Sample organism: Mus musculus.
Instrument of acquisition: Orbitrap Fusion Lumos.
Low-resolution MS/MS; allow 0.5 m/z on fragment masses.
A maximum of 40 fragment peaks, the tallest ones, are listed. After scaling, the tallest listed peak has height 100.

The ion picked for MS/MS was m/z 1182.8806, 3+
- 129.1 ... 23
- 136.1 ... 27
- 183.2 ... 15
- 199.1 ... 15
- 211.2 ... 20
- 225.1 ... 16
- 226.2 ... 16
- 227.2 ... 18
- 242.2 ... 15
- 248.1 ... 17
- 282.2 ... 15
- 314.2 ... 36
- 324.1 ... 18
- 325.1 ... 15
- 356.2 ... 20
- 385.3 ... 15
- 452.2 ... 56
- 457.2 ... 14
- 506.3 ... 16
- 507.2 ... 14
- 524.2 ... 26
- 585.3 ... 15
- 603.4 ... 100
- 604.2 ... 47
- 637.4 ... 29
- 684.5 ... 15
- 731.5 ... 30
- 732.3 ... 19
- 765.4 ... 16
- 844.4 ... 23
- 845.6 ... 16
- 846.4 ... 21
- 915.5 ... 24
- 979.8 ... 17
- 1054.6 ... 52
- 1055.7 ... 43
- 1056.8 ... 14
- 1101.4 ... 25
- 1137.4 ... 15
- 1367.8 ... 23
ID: HSGTS[+79.9663]PQAS[+79.9663]PALLTEEGSPTAPTDPILKPEETK
Conf.: 0.30
Other contenders: HSGTS[+79.9663]PQASPALLTEEGS[+79.9663]PTAPTDPILKPEETK (confidence 0.30); HSGT[+79.9663]SPQAS[+79.9663]PALLTEEGSPTAPTDPILKPEETK (confidence 0.10); HSGT[+79.9663]SPQASPALLTEEGS[+79.9663]PTAPTDPILKPEETK (confidence 0.05)
Neutral mass: 3545.620 Da
Annotation under the best match: 603.4 y(5), 452.2 b(5)-H3PO4, 1054.6 y(9), 604.2 y(5) 13C, 1055.7 y(9) 13C, 731.5 y(6), 637.4 y(18)(3+), 129.1 y(1)-H2O, 1367.8 y(12), 846.4 b(8), 324.1 b(6)(2+), 248.1 y(2), 225.1 b(2), 506.3 y(4), 684.5 y(12)(2+), 1137.4 y(32)(3+), 585.3 y(5)-H2O or y(10)(2+), 282.2 b(3)